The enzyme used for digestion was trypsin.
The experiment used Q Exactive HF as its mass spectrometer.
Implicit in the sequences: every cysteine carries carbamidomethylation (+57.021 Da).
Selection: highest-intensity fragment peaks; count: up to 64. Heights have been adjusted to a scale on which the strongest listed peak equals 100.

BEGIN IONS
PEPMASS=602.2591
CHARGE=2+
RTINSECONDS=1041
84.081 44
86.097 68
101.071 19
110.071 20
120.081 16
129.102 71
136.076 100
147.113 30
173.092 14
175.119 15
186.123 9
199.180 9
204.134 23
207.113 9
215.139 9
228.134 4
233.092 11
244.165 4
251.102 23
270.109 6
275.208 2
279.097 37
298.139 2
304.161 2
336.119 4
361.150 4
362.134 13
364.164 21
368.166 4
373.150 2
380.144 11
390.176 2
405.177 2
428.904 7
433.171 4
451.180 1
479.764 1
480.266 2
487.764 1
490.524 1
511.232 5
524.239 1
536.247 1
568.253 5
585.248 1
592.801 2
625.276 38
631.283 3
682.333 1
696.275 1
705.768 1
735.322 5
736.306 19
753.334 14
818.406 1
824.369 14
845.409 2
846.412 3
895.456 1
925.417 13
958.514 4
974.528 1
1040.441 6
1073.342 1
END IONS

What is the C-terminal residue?
Lysine [K].

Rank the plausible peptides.
- YDTAQGGFCGK, probability 99%

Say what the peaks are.
y1+ +K: 147.11
y2+ +G: 204.13
y3+ +C: 364.16
y4+ +F: 511.23
y5+ +G: 568.25
y6+ +G: 625.28
y7+ +Q: 753.33
y8+ +A: 824.37
y9+ +T: 925.42
y10+ +D: 1040.44
b2+ +YD: 279.10
b3+ +T: 380.14
b4+ +A: 451.18
y1-H2O+: 129.10
y2-H2O+: 186.12
y7-NH3+: 736.31
b3-H2O+: 362.13
b4-H2O+: 433.17
a2+: 251.10
internal TA: 173.09
internal QGGF: 390.18
imm. K-NH3: 84.08
imm. Q: 101.07
imm. F: 120.08
imm. Y: 136.08

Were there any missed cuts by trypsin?
Missed sites: 0.

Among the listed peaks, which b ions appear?
b2, b3 and b4.

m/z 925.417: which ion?
The peak at m/z 925.417 belongs to y9+, i.e. the last 9 residues (TAQGGFCGK), charge 1+.